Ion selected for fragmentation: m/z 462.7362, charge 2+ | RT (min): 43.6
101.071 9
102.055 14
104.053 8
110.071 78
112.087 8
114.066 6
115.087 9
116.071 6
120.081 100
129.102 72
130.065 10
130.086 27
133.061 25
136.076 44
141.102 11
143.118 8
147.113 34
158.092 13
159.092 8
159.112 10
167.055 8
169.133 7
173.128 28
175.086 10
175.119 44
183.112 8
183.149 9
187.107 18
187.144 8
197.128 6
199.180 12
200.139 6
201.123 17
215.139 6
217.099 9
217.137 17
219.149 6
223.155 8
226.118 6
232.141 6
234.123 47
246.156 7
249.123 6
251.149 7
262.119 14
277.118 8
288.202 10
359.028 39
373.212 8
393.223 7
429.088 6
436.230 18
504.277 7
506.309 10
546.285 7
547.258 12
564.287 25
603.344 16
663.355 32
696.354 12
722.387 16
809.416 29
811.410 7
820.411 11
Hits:
1) NFVQGFGR: 99%
Theoretical neutral mass: 923.4613 Da
Intensity explained: 30%
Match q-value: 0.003
Source protein: RH08962p (RpS30, Q7JYY0)
Protein positions: 131-138
Observed mass: 923.458 Da
Peptide ends: one end was not made by the enzyme
Matched peaks: 101.07 imm(Q), 112.09 imm(R-NH3), 120.08 imm(F), 158.09 y1-NH3, 175.12 y1, 232.14 y2, 234.12 a2, 262.12 b2, 436.23 y4, 547.26 y5-NH3, 564.29 y5, 663.36 y6

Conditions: Derived from Drosophila melanogaster. The digest was prepared with trypsin. Setup: Q Exactive, HCD.